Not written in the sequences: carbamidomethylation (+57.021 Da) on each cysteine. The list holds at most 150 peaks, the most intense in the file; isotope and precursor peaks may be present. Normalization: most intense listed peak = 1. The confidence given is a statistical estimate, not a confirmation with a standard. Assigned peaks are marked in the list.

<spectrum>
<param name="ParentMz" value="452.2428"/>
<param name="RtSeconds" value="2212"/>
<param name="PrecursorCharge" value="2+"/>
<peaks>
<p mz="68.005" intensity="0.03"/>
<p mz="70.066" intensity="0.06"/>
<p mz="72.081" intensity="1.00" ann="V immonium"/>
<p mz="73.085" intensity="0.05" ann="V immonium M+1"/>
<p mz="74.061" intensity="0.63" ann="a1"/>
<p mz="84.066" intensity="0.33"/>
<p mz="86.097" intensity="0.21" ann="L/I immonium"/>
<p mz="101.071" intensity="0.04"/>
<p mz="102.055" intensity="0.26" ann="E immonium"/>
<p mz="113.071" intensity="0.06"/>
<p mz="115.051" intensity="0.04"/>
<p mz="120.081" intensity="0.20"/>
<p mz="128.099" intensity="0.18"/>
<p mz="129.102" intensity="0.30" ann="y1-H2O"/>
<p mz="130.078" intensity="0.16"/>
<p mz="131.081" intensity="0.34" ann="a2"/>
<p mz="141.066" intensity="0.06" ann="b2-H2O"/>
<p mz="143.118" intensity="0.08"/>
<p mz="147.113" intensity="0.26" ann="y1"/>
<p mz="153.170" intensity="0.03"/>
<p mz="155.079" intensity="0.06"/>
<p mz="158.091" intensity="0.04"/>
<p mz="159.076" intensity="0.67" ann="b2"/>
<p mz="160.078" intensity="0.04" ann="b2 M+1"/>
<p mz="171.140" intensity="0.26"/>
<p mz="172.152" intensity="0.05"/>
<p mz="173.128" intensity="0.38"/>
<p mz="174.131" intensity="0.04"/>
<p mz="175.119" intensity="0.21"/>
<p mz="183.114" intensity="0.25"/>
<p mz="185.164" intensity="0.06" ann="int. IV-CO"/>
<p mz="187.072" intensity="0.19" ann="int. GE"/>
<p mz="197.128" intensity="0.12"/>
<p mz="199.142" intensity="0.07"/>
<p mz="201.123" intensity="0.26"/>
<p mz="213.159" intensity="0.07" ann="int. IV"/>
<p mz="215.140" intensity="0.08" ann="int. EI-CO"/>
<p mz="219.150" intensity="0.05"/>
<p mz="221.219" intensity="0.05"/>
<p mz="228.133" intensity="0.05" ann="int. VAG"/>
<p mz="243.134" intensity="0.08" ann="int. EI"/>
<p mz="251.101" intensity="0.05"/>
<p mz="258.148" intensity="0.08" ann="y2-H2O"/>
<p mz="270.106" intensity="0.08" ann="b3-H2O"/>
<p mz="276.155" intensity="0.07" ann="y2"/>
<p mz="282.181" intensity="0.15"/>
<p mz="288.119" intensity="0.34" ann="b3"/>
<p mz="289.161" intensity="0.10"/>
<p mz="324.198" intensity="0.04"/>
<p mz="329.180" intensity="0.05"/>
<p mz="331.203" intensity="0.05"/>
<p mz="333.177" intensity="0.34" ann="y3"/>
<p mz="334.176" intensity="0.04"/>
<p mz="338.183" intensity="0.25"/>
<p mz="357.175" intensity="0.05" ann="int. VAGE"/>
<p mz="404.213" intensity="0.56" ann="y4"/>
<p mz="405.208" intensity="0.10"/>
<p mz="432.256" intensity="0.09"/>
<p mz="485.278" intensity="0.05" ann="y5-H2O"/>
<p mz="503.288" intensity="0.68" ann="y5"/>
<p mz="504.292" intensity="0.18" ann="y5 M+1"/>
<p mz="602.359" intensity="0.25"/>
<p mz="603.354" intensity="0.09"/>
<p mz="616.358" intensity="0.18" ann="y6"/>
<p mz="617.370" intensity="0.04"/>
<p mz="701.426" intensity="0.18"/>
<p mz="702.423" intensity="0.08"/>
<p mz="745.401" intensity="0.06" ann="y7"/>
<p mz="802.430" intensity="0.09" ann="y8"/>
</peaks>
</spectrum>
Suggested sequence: TGEIVAGEK 99%
Molecular formula: C38H66N10O15; Precursor mass error: +0.1 ppm; Intensity explained: 61%; Bond coverage: 8 of 8; Source protein: Threonine synthase (thrC, A0A0H2US33); Protein positions: 251-259; Observed mass: 902.471 Da; Order not shown by the fragments: none

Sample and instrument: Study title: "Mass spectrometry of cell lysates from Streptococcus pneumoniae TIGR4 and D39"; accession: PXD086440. Species in the dataset: Streptococcus pneumoniae TIGR4 and Streptococcus pneumoniae D39. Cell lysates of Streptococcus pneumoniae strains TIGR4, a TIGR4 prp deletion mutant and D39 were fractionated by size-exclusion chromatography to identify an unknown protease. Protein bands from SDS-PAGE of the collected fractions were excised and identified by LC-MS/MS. Proteins were cut into peptides with trypsin. Instrument for these spectra: Q Exactive HF.